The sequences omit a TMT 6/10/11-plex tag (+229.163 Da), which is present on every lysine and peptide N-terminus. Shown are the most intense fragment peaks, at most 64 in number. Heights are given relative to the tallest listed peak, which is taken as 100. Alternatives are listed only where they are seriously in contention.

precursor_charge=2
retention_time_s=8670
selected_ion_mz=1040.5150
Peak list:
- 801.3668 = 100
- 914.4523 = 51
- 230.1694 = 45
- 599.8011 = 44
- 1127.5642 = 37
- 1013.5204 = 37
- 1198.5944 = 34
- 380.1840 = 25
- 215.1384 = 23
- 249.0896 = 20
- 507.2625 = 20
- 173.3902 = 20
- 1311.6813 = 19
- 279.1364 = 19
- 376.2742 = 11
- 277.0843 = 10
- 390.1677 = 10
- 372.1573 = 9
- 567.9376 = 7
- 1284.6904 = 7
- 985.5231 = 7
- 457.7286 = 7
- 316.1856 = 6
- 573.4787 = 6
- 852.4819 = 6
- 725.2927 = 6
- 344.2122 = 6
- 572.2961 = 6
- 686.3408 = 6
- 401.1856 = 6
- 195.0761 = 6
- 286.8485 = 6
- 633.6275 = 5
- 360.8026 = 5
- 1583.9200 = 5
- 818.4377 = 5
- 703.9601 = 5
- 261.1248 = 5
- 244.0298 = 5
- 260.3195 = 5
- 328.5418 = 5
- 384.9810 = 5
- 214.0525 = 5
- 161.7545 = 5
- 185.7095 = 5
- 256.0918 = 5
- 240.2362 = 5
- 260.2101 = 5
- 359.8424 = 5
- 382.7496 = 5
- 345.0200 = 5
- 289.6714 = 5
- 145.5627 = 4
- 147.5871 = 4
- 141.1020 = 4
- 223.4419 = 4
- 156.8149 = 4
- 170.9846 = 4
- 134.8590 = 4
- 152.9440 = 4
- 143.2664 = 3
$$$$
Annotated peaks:
ion	m/z
y2 +M(ox)L	279.1364
y3 +T	380.1840
b1 +N	344.2122
b3 +NN	572.2961
b4 +N	686.3408
b5 +D	801.3668
b6 +I	914.4523
b7 +V	1013.5204
b8 +N	1127.5642
b9 +A	1198.5944
b10 +I	1311.6813
y2-CH4SO	215.1384
y2-H2O	261.1248
y3-CH4SO	316.1856
a7	985.5231
int(TM(ox))	249.0896
int(M(ox)E)	277.0843
int(IM(ox)E-H2O)	372.1573
int(IM(ox)E)	390.1677
cleaved tag	230.1694
ID: NNNNDIVNAIM(ox)ELTM(ox)L
Confidence: very high, 99%
Modified residues: oxidation on M11 and oxidation on M15
Calculated monoisotopic mass: 2079.0179 Da
Precursor mass error: -1.2 ppm
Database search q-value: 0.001
Taxon: Drosophila melanogaster
Measured neutral mass: 2079.015 Da
Order taken from the database: M11-L13, M15-L16

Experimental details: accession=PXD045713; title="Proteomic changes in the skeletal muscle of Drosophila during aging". Sample from Drosophila melanogaster. Recorded for this sample: run type: fraction series; strain: w1118; material: thorax (skeletal muscle), male; mixed conditions: age 1 week and 8 weeks; fraction: 4. Digested with trypsin. Spectra were acquired by HCD fragmentation; the instrument was Orbitrap Fusion.